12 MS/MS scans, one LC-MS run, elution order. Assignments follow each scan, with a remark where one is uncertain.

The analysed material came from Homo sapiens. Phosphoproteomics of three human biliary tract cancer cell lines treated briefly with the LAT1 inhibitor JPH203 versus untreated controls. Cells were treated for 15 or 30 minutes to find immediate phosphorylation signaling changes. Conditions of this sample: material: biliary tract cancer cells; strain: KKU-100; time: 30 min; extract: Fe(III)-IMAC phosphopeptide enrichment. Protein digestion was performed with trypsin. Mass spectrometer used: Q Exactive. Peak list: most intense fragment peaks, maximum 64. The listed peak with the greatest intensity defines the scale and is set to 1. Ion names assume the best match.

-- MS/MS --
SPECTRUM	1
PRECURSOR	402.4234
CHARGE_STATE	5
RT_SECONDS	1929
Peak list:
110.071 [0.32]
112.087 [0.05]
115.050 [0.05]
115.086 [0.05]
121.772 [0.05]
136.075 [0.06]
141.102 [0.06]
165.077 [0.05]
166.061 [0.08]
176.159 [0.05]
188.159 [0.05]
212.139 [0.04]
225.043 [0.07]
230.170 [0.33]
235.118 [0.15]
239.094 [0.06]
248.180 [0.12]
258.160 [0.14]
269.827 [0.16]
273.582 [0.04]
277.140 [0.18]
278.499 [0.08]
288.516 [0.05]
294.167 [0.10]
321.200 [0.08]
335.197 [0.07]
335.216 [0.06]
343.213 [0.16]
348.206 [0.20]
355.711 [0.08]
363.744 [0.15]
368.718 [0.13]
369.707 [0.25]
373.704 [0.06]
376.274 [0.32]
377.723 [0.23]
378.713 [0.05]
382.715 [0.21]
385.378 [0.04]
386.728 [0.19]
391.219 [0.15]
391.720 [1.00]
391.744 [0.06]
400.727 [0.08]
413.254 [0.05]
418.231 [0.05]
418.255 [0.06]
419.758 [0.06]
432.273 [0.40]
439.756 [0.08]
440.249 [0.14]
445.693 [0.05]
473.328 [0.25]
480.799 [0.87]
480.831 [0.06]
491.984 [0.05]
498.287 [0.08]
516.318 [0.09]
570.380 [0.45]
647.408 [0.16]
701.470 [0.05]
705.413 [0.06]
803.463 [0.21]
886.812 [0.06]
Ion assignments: [(376.274, "y1"), (473.328, "y2"), (570.380, "y3"), (363.744, "y4++"), (432.273, "y5++"), (288.516, "y5+++"), (480.799, "y6++"), (516.318, "y7++"), (258.160, "b2++"), (498.287, "b2-NH3"), (348.206, "b4-H3PO4++"), (391.720, "b5-H3PO4++"), (440.249, "b6-H3PO4++"), (235.118, "internal PH"), (294.167, "internal HR"), (391.219, "internal PHR"), (110.071, "imm H"), (112.087, "imm R-NH3"), (230.170, "tag ion")]
Match: (+229.16)-ERPT(+79.97)SPAPHRPPK(+229.16) [0.50] / (+229.16)-ERPTS(+79.97)PAPHRPPK(+229.16) [0.45]
The peaks do not settle the modification site.

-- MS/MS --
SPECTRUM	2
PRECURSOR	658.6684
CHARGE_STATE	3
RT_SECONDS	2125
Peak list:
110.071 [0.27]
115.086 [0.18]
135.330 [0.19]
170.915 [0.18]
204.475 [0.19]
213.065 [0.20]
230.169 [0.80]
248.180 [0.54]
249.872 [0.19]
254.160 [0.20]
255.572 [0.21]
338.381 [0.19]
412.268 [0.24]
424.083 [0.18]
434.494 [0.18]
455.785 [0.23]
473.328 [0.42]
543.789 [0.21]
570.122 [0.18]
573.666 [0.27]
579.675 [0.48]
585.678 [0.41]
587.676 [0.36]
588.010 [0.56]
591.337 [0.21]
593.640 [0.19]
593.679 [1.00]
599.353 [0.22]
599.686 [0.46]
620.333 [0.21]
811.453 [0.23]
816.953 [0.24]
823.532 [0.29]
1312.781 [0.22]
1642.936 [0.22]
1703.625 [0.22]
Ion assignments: [(473.328, "y2"), (823.532, "y5"), (412.268, "y5++"), (230.169, "tag ion")]
Match: (+229.16)-S(+79.97)GMRSRS(+79.97)PPRPK(+229.16) [0.30] / (+229.16)-SGMRS(+79.97)RS(+79.97)PPRPK(+229.16) [0.20] / (+229.16)-S(+79.97)GMRS(+79.97)RSPPRPK(+229.16) [0.05]
The peaks do not settle the modification site.

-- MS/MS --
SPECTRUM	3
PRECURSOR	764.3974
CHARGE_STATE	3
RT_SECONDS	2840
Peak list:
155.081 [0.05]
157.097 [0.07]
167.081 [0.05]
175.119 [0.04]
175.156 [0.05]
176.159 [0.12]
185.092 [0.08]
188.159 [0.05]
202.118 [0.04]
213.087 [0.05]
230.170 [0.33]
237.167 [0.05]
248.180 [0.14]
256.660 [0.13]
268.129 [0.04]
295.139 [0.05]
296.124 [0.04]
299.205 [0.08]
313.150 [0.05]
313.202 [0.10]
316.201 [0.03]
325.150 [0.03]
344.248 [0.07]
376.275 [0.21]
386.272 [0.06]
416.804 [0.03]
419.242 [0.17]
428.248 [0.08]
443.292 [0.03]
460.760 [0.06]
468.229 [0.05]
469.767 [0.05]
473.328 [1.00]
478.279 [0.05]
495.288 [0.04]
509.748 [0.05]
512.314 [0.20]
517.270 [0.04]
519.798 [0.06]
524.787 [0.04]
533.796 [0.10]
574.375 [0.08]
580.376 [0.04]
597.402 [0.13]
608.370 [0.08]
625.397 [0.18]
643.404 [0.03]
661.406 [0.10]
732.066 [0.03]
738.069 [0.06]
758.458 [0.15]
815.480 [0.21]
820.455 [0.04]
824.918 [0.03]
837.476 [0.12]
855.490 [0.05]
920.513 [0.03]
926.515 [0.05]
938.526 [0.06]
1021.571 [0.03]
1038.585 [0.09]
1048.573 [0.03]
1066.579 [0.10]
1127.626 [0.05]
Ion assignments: [(376.275, "y1"), (473.328, "y2"), (237.167, "y2++"), (574.375, "y3"), (661.406, "y4"), (758.458, "y5"), (815.480, "y6"), (1127.626, "y9"), (386.272, "b1"), (443.292, "b2"), (468.229, "b6++"), (926.515, "y7-NH3"), (512.314, "b3-H3PO4"), (256.660, "b3-H3PO4++"), (625.397, "b4-H3PO4"), (313.202, "b4-H3PO4++"), (837.476, "b6-H3PO4"), (419.242, "b6-H3PO4++"), (938.526, "b7-H3PO4"), (469.767, "b7-H3PO4++"), (509.748, "b7-H2O++"), (1066.579, "b8-H3PO4"), (533.796, "b8-H3PO4++"), (155.081, "internal GP"), (157.097, "internal PS-CO"), (167.081, "internal PS-H2O"), (185.092, "internal PS"), (213.087, "internal PD"), (295.139, "internal QPS-H2O"), (313.150, "internal QPS"), (230.170, "tag ion")]
Match: (+229.16)-RGS(+79.97)LPDTQPSQGPSTPK(+229.16) [0.99]

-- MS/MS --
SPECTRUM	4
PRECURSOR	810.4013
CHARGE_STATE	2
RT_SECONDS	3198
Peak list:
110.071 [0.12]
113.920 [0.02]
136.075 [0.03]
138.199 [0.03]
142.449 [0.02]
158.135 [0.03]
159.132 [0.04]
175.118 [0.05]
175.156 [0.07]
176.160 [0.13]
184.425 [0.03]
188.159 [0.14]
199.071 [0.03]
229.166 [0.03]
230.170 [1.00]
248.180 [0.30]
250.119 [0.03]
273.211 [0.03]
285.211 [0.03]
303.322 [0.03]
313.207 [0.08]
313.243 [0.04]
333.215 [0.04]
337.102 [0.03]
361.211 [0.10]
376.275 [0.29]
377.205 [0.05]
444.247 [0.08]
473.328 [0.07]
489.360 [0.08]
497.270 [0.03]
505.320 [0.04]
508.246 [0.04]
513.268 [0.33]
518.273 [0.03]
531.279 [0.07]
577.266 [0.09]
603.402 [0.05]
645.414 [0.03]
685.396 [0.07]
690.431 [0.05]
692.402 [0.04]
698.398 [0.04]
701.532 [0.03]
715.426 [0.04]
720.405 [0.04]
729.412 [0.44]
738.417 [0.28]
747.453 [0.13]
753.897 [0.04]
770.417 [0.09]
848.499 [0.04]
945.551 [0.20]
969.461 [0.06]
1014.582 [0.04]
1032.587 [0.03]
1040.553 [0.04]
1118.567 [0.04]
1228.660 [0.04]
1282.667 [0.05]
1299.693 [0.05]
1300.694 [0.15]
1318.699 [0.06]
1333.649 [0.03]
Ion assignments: [(376.275, "y1"), (489.360, "y2"), (603.402, "y3"), (690.431, "y4"), (747.453, "y5"), (848.499, "y6"), (945.551, "y7"), (377.205, "b1"), (508.246, "b2"), (1014.582, "y8-H3PO4"), (444.247, "b2-CH4SO"), (577.266, "b3-H3PO4"), (230.170, "tag ion")]
Match: (+229.16)-M(+15.99)MS(+79.97)PTGSNLK(+229.16) [0.60] / (+229.16)-MM(+15.99)S(+79.97)PTGSNLK(+229.16) [0.35]
The peaks do not settle the modification site.

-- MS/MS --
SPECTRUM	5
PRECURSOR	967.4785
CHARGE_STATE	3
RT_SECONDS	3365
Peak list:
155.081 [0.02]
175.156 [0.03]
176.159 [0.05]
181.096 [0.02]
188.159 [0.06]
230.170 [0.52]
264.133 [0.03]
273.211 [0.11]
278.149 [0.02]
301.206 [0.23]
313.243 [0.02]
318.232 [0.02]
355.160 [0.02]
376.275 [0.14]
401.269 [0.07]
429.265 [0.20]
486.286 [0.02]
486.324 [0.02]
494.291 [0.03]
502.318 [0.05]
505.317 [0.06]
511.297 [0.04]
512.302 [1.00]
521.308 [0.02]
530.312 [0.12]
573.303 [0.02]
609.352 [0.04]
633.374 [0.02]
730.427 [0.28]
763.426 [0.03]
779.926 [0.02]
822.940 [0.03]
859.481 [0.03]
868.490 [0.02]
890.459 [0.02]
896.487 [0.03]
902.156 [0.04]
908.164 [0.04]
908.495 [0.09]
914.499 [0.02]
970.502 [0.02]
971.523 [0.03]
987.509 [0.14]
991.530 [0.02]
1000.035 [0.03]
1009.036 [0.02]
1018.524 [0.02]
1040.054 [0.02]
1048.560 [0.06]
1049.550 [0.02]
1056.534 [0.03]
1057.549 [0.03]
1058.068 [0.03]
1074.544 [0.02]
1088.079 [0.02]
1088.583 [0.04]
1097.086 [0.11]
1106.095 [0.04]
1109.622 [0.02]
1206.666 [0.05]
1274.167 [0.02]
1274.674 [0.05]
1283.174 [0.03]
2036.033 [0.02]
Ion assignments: [(376.275, "y1"), (505.317, "y2"), (633.374, "y3"), (730.427, "y4"), (890.459, "y5"), (987.509, "y6"), (1074.544, "y7"), (301.206, "b1"), (429.265, "b2"), (1056.534, "y7-H2O"), (822.940, "y11-H3PO4++"), (971.523, "y14-H3PO4++"), (1000.035, "y15-H3PO4++"), (1048.560, "y16-H3PO4++"), (1097.086, "y17-H3PO4++"), (512.302, "b3-H3PO4"), (609.352, "b4-H3PO4"), (763.426, "b6-H3PO4"), (273.211, "a1"), (401.269, "a2"), (155.081, "internal PG"), (355.160, "internal PQE"), (502.318, "internal GSK(+229.16)"), (230.170, "tag ion")]
Match: (+229.16)-AQT(+79.97)PPGPSLS(+79.97)GSK(+229.16)SPC(+57.02)PQEK(+229.16) [0.40] / (+229.16)-AQT(+79.97)PPGPSLSGS(+79.97)K(+229.16)SPC(+57.02)PQEK(+229.16) [0.35] / (+229.16)-AQT(+79.97)PPGPSLSGSK(+229.16)S(+79.97)PC(+57.02)PQEK(+229.16) [0.20]
The peaks do not settle the modification site.

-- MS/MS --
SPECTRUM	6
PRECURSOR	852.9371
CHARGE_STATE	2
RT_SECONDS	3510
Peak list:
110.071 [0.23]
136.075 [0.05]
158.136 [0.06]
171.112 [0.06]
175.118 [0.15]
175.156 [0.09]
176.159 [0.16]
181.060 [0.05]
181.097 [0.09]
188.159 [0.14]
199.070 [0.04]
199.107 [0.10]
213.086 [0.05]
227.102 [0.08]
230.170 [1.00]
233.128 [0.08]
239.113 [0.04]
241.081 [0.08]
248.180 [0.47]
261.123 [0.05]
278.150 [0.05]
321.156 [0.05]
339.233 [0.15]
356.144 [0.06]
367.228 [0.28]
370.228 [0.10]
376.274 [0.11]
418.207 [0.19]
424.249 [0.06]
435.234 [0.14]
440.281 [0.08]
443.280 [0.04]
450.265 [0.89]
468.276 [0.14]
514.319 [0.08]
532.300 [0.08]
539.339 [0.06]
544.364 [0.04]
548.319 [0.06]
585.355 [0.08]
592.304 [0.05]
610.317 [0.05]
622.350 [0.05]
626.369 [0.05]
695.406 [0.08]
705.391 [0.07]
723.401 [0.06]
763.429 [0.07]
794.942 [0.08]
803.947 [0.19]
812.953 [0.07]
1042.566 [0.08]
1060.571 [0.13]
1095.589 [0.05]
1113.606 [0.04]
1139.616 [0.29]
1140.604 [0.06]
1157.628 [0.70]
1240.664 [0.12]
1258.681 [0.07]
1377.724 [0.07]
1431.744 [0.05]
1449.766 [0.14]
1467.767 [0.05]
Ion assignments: [(175.118, "y1"), (435.234, "y3"), (548.319, "y4"), (1060.571, "y10"), (1157.628, "y11"), (367.228, "b1"), (321.156, "y2-NH3"), (418.207, "y3-NH3"), (1042.566, "y10-H2O"), (1139.616, "y11-H2O"), (1140.604, "y11-NH3"), (1240.664, "y12-H3PO4"), (450.265, "b2-H3PO4"), (339.233, "a1"), (803.947, "prec-H3PO4++"), (171.112, "internal IG"), (181.097, "internal PT-H2O"), (199.107, "internal PT"), (233.128, "internal PY-CO"), (261.123, "internal PY"), (110.071, "imm H"), (136.075, "imm Y"), (230.170, "tag ion")]
Match: (+229.16)-HT(+79.97)PPTIGGSLPYR [0.95]

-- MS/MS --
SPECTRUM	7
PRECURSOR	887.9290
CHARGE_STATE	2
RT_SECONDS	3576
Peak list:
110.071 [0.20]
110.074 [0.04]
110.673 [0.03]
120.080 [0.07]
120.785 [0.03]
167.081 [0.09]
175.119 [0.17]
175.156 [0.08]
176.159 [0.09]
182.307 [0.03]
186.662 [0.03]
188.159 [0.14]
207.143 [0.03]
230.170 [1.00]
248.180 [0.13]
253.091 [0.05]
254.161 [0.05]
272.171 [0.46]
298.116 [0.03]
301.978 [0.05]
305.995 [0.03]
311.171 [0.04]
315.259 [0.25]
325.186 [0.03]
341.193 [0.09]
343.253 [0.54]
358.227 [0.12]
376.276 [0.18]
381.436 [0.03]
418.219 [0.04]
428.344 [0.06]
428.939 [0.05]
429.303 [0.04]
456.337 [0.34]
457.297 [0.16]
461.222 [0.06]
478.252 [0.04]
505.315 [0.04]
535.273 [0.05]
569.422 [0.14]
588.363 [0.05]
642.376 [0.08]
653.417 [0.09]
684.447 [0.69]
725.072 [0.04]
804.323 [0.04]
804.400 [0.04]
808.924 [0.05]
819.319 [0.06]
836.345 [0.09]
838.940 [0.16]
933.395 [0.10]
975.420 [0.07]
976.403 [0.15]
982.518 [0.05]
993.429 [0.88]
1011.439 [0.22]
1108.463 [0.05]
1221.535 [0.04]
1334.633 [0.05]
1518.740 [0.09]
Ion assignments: [(175.119, "y1"), (272.171, "y2"), (343.253, "b1"), (456.337, "b2"), (569.422, "b3"), (684.447, "b4"), (254.161, "y2-H2O"), (341.193, "y3-H3PO4"), (478.252, "y4-H3PO4"), (535.273, "y5-H3PO4"), (993.429, "y9-H3PO4"), (1108.463, "y10-H3PO4"), (1221.535, "y11-H3PO4"), (1334.633, "y12-H3PO4"), (315.259, "a1"), (428.344, "a2"), (838.940, "prec-H3PO4++"), (110.071, "imm H"), (230.170, "tag ion")]
Match: (+229.16)-LLIDPNC(+57.02)SGHS(+79.97)PR [0.99]

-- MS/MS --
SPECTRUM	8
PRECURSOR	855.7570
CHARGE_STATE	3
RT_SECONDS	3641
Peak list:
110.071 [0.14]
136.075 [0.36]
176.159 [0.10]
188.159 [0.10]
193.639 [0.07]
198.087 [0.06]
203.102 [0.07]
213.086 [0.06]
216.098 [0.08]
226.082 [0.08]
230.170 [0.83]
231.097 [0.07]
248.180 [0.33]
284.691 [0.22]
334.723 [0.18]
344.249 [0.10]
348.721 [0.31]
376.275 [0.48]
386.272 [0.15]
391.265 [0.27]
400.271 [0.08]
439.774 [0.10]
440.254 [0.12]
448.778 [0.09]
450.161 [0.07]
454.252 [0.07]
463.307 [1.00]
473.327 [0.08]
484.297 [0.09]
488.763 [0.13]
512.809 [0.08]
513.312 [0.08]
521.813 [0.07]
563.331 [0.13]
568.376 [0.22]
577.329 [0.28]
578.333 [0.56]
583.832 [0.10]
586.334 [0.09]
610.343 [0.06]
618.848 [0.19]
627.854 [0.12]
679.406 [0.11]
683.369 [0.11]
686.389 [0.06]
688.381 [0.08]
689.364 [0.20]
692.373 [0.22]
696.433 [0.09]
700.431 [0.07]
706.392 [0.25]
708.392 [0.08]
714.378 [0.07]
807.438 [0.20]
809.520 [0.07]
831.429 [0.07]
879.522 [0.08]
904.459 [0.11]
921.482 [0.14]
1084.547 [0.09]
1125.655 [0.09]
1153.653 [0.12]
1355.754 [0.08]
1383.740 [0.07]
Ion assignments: [(376.275, "y1"), (463.307, "y2"), (578.333, "y3"), (706.392, "y4"), (807.438, "y5"), (921.482, "y6"), (1084.547, "y7"), (386.272, "b1"), (193.639, "b1++"), (454.252, "b5++"), (688.381, "y4-H2O"), (689.364, "y4-NH3"), (904.459, "y6-NH3"), (568.376, "b3-H3PO4"), (284.691, "b3-H3PO4++"), (696.433, "b4-H3PO4"), (348.721, "b4-H3PO4++"), (809.520, "b5-H3PO4"), (448.778, "b6-H3PO4++"), (488.763, "b6-H2O++"), (484.297, "b7-H3PO4++"), (512.809, "b8-H3PO4++"), (1153.653, "b9-H3PO4"), (577.329, "b9-H3PO4++"), (627.854, "b10-H3PO4++"), (1383.740, "b11-H3PO4"), (692.373, "b11-H3PO4++"), (198.087, "internal NT-H2O"), (203.102, "internal ET-CO"), (213.086, "internal ET-H2O"), (216.098, "internal NT"), (231.097, "internal ET"), (136.075, "imm Y"), (230.170, "tag ion"), (513.312, "b8-H3PO4++ M+1")]
Match: (+229.16)-RLS(+79.97)QISAGETEYNTQDSK(+229.16) [0.99]

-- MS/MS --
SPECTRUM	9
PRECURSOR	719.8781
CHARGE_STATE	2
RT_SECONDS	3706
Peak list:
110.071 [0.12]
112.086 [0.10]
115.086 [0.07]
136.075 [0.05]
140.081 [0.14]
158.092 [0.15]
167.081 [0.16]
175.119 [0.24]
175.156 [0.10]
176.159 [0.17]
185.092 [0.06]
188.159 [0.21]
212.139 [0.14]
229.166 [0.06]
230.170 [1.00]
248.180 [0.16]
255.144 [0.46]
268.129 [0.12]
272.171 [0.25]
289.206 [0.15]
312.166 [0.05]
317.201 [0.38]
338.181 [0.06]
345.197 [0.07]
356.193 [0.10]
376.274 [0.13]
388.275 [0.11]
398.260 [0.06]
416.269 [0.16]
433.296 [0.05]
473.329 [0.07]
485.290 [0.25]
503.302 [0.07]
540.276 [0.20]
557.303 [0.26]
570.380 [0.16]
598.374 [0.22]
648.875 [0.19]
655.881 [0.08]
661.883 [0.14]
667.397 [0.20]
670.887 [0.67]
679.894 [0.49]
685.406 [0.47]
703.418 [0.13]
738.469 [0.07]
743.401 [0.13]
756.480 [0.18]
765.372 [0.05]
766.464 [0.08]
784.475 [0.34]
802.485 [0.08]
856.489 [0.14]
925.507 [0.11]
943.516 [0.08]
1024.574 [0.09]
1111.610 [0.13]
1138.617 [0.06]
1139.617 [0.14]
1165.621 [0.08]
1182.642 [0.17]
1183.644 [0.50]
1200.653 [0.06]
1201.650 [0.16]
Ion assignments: [(175.119, "y1"), (272.171, "y2"), (557.303, "y5"), (743.401, "y7"), (856.489, "y8"), (317.201, "b1"), (416.269, "b2"), (158.092, "y1-NH3"), (255.144, "y2-NH3"), (356.193, "y3-NH3"), (540.276, "y5-NH3"), (925.507, "y9-H3PO4"), (1024.574, "y10-H3PO4"), (398.260, "b2-H2O"), (485.290, "b3-H3PO4"), (598.374, "b4-H3PO4"), (685.406, "b5-H3PO4"), (765.372, "b5-H2O"), (784.475, "b6-H3PO4"), (289.206, "a1"), (388.275, "a2"), (670.887, "prec-H3PO4++"), (167.081, "internal PS-H2O"), (185.092, "internal PS"), (112.086, "imm R-NH3"), (230.170, "tag ion")]
Match: (+229.16)-SVS(+79.97)ISVPSTPR [0.99]

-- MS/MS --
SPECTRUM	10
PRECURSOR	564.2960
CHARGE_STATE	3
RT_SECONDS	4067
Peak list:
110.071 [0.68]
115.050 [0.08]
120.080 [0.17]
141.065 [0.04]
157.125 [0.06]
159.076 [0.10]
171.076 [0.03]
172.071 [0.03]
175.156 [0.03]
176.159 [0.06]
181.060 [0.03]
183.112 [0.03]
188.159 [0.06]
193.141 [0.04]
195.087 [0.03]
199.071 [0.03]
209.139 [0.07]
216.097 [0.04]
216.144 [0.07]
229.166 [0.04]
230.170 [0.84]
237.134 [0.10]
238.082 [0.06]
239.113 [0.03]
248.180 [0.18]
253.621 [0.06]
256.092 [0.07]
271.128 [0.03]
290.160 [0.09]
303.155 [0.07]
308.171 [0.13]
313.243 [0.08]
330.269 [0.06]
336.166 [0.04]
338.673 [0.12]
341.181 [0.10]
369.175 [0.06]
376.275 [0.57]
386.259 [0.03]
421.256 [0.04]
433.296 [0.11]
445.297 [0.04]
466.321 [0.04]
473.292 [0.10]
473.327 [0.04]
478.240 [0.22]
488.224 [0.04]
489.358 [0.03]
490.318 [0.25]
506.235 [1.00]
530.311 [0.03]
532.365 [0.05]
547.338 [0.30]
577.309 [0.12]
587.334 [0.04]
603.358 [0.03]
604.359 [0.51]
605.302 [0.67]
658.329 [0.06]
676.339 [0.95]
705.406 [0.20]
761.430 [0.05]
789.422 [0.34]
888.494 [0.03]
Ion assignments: [(376.275, "y1"), (490.318, "y2"), (547.338, "y3"), (604.359, "y4"), (705.406, "y5"), (473.292, "y2-NH3"), (530.311, "y3-NH3"), (587.334, "y4-NH3"), (199.071, "b2-H3PO4"), (256.092, "b3-H3PO4"), (369.175, "b4-H3PO4"), (506.235, "b5-H3PO4"), (253.621, "b5-H3PO4++"), (605.302, "b6-H3PO4"), (303.155, "b6-H3PO4++"), (676.339, "b7-H3PO4"), (338.673, "b7-H3PO4++"), (789.422, "b8-H3PO4"), (888.494, "b9-H3PO4"), (115.050, "internal GG"), (141.065, "internal TG-H2O"), (159.076, "internal TG"), (172.071, "internal GN"), (209.139, "internal HV-CO"), (216.097, "internal TGG"), (237.134, "internal HV"), (308.171, "internal GIH"), (421.256, "internal IHVA"), (110.071, "imm H"), (230.170, "tag ion")]
Match: (+42.01)-S(+79.97)SGIHVALVTGGNK(+229.16) [0.60] / (+42.01)-SS(+79.97)GIHVALVTGGNK(+229.16) [0.40]
The peaks do not settle the modification site.

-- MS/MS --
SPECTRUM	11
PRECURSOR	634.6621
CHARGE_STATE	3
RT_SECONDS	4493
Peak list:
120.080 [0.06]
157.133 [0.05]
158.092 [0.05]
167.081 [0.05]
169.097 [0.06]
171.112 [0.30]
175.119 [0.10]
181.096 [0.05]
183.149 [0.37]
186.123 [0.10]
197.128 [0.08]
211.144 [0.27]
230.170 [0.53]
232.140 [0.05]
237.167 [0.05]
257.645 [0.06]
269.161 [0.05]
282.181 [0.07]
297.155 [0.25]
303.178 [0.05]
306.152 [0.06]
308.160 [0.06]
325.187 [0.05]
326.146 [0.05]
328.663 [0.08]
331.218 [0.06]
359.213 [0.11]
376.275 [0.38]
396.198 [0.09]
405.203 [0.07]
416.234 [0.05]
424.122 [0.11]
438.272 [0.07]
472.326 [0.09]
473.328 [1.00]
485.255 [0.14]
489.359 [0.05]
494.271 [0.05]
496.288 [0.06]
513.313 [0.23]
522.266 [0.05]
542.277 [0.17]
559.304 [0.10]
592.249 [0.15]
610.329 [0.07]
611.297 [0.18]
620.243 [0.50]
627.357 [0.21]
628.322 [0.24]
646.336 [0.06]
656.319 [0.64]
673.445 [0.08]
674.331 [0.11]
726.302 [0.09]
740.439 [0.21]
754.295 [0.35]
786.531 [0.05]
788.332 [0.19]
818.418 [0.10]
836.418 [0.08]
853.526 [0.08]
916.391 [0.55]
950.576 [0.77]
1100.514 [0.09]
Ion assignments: [(175.119, "y1"), (232.140, "y2"), (303.178, "y3"), (513.313, "y5"), (627.357, "y6"), (740.439, "y7"), (853.526, "y8"), (950.576, "y9"), (359.213, "b1"), (416.234, "b2"), (754.295, "b5"), (158.092, "y1-NH3"), (496.288, "y5-NH3"), (610.329, "y6-NH3"), (485.255, "b3-H3PO4"), (542.277, "b4-H3PO4"), (656.319, "b5-H3PO4"), (331.218, "a1"), (726.302, "a5"), (282.181, "internal PLA"), (325.187, "internal INP"), (438.272, "internal PLIN"), (230.170, "tag ion")]
Match: (+229.16)-EGS(+79.97)GNPTPLINPLAGR [0.98]

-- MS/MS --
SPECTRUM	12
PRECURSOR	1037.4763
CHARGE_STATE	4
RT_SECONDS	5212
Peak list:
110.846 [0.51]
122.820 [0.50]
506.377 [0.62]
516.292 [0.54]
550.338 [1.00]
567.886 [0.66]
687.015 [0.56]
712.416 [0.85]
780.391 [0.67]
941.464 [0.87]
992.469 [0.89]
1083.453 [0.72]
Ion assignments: [(550.338, "y3"), (780.391, "y5"), (992.469, "y7"), (516.292, "b3"), (712.416, "b5"), (941.464, "b7-H3PO4")]
Match: (+229.16)-SQAPVC(+57.02)S(+79.97)PLVFSDPLMGPASASSSNPSSSPDDDSSK(+229.16) [0.45] / (+229.16)-SQAPVC(+57.02)SPLVFSDPLMGPASASSSNPSSS(+79.97)PDDDSSK(+229.16) [0.05]
The peaks do not settle the modification site.